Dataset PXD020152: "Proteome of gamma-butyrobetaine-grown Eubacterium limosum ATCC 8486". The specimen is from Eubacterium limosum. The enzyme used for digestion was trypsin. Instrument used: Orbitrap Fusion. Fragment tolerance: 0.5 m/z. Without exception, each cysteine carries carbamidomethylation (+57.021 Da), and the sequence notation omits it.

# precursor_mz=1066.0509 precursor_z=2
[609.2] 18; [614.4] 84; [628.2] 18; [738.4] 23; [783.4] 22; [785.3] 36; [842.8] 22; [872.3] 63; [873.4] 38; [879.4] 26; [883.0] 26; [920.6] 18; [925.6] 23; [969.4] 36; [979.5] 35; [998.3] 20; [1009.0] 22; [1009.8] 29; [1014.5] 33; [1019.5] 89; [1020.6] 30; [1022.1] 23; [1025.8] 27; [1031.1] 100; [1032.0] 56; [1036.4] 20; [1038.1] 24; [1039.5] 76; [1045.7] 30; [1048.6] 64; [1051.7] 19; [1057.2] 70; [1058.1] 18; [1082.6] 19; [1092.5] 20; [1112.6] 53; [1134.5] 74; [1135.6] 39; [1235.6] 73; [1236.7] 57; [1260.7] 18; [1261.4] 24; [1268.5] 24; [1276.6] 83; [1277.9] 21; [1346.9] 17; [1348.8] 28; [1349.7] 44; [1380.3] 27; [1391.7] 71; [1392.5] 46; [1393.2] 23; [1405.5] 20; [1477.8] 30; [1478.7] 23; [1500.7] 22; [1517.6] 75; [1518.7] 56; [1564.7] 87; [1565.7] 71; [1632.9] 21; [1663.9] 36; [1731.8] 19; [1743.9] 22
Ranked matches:
1. LPLGSVSELTDFSGNPELQK, secure, 99%
Molecular formula: C94H151N23O33 | Calculated mass: 2130.0845 Da | Precursor error: +1.3 ppm | Explained intensity: 51% | Observed mass: 2130.087 Da | Order taken from the database: P2-S5, G14-N15, P16-E17, L18-K20
Annotation:
  614.4 y5
  785.3 y7
  872.3 y8
  1019.5 y9
  1134.5 y10
  1235.6 y11
  1348.8 y12
  1477.8 y13
  1564.7 y14
  1663.9 y15
  1009.8 y19++
  783.4 b8
  1112.6 b11
  1346.9 b13
  1517.6 b15
  1743.9 b17
  979.5 b10-H2O
  1500.7 b15-NH3
  1057.2 precursor-H2O++
  873.4 y8 isotope
  1020.6 y9 isotope
  1135.6 y10 isotope
  1236.7 y11 isotope
  1478.7 y13 isotope
  1518.7 b15 isotope
  1565.7 y14 isotope